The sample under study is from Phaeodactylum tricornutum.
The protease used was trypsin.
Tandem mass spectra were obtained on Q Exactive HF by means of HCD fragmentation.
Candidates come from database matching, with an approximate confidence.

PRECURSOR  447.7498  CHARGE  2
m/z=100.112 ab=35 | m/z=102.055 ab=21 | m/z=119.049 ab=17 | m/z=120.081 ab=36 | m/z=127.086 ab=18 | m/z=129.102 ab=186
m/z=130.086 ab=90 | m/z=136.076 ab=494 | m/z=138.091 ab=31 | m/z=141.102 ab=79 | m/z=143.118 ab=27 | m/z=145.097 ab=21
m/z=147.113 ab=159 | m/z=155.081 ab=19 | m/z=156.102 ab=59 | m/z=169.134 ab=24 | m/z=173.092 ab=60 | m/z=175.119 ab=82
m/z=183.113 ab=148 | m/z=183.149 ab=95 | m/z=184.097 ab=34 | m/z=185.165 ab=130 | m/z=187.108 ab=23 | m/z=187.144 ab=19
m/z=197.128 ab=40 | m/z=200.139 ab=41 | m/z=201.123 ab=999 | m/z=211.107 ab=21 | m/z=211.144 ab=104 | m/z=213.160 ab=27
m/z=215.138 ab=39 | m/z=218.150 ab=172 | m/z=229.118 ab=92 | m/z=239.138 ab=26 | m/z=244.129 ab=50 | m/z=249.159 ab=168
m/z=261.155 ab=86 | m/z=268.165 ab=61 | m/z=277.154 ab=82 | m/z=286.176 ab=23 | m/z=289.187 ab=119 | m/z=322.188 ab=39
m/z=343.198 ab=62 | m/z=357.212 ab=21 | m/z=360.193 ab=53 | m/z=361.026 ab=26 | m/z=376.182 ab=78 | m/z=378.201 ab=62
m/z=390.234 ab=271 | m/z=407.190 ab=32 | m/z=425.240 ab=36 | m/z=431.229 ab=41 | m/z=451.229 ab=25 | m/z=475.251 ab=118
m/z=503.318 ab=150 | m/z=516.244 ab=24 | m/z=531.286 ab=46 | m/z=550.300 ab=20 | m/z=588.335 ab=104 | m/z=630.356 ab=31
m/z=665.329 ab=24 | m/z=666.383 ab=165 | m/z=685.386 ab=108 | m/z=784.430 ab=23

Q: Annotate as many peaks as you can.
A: y1+ +K (147.11) | y2+ +A (218.15) | y3+ +A (289.19) | y4+ +T (390.23) | y5+ +I (503.32) | y6+ +Y (666.38) | b2+ +DL (229.12) | y1-H2O+ (129.10) | y1-NH3+ (130.09) | y2-H2O+ (200.14) | y4-NH3++ (187.11) | b2-H2O+ (211.11) | a2+ (201.12) | int TA-CO (145.10) | int TA-H2O (155.08) | int TA (173.09) | int IT-CO (187.14) | int IT-H2O (197.13) | int IT (215.14) | int TAA (244.13) | int LY-CO (249.16) | int ITA-H2O (268.17) | int LY (277.15) | int ITA (286.18) | int ITAA (357.21) | int YIT-H2O (360.19) | int YIT (378.20) | Y immonium (136.08)

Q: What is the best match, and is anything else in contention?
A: DLYITAAK (prob. 99%)